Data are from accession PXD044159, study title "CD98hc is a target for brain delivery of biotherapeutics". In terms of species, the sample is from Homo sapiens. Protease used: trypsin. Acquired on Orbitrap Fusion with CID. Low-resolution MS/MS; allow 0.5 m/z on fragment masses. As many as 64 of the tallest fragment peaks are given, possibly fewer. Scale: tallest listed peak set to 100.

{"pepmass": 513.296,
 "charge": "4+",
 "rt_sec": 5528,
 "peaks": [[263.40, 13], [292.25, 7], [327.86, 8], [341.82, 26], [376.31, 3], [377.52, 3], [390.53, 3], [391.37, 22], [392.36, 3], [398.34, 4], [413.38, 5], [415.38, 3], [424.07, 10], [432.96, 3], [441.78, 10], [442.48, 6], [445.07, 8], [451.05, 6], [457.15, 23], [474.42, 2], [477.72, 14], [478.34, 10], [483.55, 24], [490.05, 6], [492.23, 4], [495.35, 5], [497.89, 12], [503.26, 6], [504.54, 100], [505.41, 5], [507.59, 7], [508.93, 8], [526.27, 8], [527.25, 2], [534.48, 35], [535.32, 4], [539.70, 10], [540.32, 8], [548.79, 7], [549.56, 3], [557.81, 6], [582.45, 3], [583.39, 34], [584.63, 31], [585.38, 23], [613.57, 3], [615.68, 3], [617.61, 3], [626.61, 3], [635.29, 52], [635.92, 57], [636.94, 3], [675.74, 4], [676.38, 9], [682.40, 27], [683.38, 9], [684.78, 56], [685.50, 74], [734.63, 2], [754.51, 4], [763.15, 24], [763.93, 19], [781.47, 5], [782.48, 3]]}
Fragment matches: 263.40 = y4^2, 398.34 = b2, 424.07 = y11^3, 457.15 = y12^3, 477.72 = y8^2, 483.55 = b8-18^2, 526.27 = b3, 527.25 = b3 M+1, 534.48 = y9^2, 583.39 = b4, 635.29 = y11^2, 682.40 = b5, 683.38 = b5 M+1, 684.78 = y12^2, 763.15 = y14^2, 781.47 = b6, 782.48 = b6 M+1
Call: [TMT6plex]-PAQGVVTTLENVSPPRR
Conf.: almost certain, 99%
Theoretical neutral mass: 2049.1534 Da; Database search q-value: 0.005; Protein: Fibronectin (FN1, P02751); Residues: 1894-1910; Protein's organism: Homo sapiens; Order not fixed by the main ion series: P1-A2, E10-S13, P14-R17